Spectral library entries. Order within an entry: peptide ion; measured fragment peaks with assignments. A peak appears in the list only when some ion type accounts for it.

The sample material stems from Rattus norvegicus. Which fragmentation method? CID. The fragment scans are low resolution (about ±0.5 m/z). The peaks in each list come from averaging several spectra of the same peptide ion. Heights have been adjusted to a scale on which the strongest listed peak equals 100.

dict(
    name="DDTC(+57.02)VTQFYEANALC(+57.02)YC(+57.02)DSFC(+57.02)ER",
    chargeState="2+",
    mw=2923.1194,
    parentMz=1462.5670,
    peakList={
    813.4: (13, "y6"),
    967.4: (14, "b8"),
    973.3: (30, "y7"),
    974.3: (11, "y7 13C"),
    1112.4: (8, "b9-H2O"),
    1130.3: (13, "b9"),
    1131.5: (7, "b9 13C"),
    1136.4: (53, "y8"),
    1137.5: (20, "y8 13C"),
    1167.6: (8, "y18²⁺"),
    1241.4: (9, "b10-H2O"),
    1259.4: (13, "b10"),
    1278.4: (8, "y9-H2O"),
    1279.4: (16, "y9-NH3"),
    1280.4: (9, "y9-NH3 13C"),
    1296.4: (100, "y9"),
    1297.4: (52, "y9 13C"),
    1330.5: (17, "b11"),
    1331.4: (10, "b11 13C"),
    1347.8: (7, "y21²⁺"),
    1409.4: (55, "y10"),
    1410.4: (28, "y10 13C"),
    1426.6: (9, "b12-H2O"),
    1427.5: (11, "b12-NH3"),
    1444.6: (26, "b12"),
    1445.4: (22, "b12 13C"),
    1480.5: (7, "y11"),
    1498.6: (8, "b13-NH3"),
    1515.5: (22, "b13"),
    1516.6: (10, "b13 13C"),
    1594.5: (51, "y12"),
    1595.6: (27, "y12 13C"),
    1610.6: (11, "b14-H2O"),
    1628.6: (24, "b14"),
    1629.6: (16, "b14 13C"),
    1665.6: (42, "y13"),
    1666.6: (26, "y13 13C"),
    1788.6: (12, "b15"),
    1794.6: (43, "y14"),
    1795.7: (30, "y14 13C"),
    1934.7: (8, "b16-NH3"),
    1951.8: (10, "b16"),
    1957.7: (35, "y15"),
    1958.8: (25, "y15 13C")
}
)
Confidence in the match: 0.99

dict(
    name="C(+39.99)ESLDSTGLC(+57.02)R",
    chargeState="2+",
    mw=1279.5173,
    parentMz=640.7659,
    peakList={
    335.2: (57, "y2"),
    448.3: (16, "y3"),
    455.1: (32, "b4-H2O"),
    473.1: (31, "b4"),
    505.2: (100, "y4"),
    506.2: (8, "y4 13C"),
    588.1: (53, "b5"),
    606.3: (42, "y5"),
    607.3: (8, "y5 13C"),
    631.9: (67, "prec-H2O²⁺"),
    657.3: (14, "b6-H2O"),
    675.2: (28, "b6"),
    693.3: (64, "y6"),
    694.4: (11, "y6 13C"),
    758.1: (44, "b7-H2O"),
    759.1: (6, "b7-H2O 13C"),
    776.2: (9, "b7"),
    790.3: (29, "y7-H2O"),
    808.3: (94, "y7"),
    809.4: (13, "y7 13C"),
    815.2: (15, "b8-H2O"),
    833.1: (11, "b8"),
    1088.4: (7, "b10-H2O")
}
)
Confidence in the match: 0.99

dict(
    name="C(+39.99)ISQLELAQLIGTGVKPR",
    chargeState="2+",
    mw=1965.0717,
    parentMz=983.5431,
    peakList={
    344.0: (4, "b3"),
    400.4: (8, "y3"),
    454.1: (5, "b4-H2O"),
    472.1: (9, "b4"),
    556.4: (13, "y5"),
    557.4: (4, "y5 13C"),
    585.3: (22, "b5"),
    586.3: (6, "b5 13C"),
    657.4: (10, "y6"),
    714.4: (92, "y7"),
    715.5: (27, "y7 13C"),
    748.2: (4, "y14²⁺"),
    827.4: (56, "y8 or b7"),
    855.5: (7, "y16²⁺"),
    898.3: (23, "b8"),
    899.3: (9, "b8 13C"),
    940.6: (27, "y9"),
    941.6: (12, "y9 13C"),
    974.7: (12, "prec-H2O²⁺"),
    1050.7: (4, "y10-H2O"),
    1051.6: (8, "y10-NH3"),
    1052.7: (4, "y10-NH3 13C"),
    1068.6: (26, "y10"),
    1069.6: (13, "y10 13C"),
    1139.5: (100, "y11 or b10"),
    1252.6: (29, "b11 or y12"),
    1381.7: (11, "y13"),
    1494.8: (4, "y14")
}
)
Confidence in the match: 0.99